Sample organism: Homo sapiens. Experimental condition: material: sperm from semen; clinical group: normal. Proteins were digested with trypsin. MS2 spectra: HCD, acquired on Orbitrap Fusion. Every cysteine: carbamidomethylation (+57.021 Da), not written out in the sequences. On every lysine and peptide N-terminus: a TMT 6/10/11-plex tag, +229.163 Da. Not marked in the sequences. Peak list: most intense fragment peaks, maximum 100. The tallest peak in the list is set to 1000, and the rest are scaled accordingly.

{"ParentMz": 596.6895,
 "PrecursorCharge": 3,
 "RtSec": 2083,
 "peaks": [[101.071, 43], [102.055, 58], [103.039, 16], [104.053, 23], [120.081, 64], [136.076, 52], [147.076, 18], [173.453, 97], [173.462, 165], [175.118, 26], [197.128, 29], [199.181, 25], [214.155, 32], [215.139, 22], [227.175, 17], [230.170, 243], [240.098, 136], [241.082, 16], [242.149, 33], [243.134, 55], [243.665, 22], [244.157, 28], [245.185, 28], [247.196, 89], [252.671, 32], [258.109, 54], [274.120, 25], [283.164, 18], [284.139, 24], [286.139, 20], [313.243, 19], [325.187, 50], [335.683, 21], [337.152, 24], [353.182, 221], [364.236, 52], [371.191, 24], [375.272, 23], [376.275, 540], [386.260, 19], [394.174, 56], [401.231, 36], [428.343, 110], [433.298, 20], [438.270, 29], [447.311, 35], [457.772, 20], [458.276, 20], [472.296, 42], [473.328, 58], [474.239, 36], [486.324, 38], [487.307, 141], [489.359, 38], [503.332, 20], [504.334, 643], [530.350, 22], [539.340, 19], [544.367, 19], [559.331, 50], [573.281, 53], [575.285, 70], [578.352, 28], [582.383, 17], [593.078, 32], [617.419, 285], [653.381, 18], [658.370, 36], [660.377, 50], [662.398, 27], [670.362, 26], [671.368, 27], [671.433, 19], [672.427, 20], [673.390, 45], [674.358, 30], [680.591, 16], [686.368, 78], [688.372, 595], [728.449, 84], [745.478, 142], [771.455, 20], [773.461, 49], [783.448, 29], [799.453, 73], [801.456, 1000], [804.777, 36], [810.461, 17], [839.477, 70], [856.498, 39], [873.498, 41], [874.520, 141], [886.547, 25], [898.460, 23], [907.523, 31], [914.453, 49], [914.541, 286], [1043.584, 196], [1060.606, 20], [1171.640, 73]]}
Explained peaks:
376.275 → y1+ +K
504.334 → y2+ +Q
252.671 → y2++
617.419 → y3+ +L
745.478 → y4+ +Q
874.520 → y5+ +E
472.296 → b2+ +EL
559.331 → b3+ +S
688.372 → b4+ +E
801.456 → b5+ +L
914.541 → b6+ +I
1043.584 → b7+ +E
1171.640 → b8+ +Q
486.324 → y2-H2O+
487.307 → y2-NH3+
244.157 → y2-NH3++
728.449 → y4-NH3+
670.362 → b4-H2O+
783.448 → b5-H2O+
660.377 → a4+
773.461 → a5+
886.547 → a6+
199.181 → int LI-CO
214.155 → int QL-CO
215.139 → int EL-CO
227.175 → int LI
240.098 → int EQ-H2O
242.149 → int QL
243.134 → int EL
258.109 → int EQ
353.182 → int IEQ-H2O
371.191 → int IEQ
101.071 → imm(Q)
102.055 → imm(E)
230.170 → whole tag
Rank 1: ELSELIEQLQK
Posterior probability: 99%
Modified residues: only the fixed ones
Molecular formula: C74[13C]8H140N16[15N]2O25
Calculated monoisotopic mass: 1787.0446 Da
Precursor error: +1.2 ppm
Explained intensity: 69%
Cleavages seen: 9 of 10
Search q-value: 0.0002
Organism: Homo sapiens
Observed mass: 1787.047 Da
Order not fixed by the main ion series: E1-L2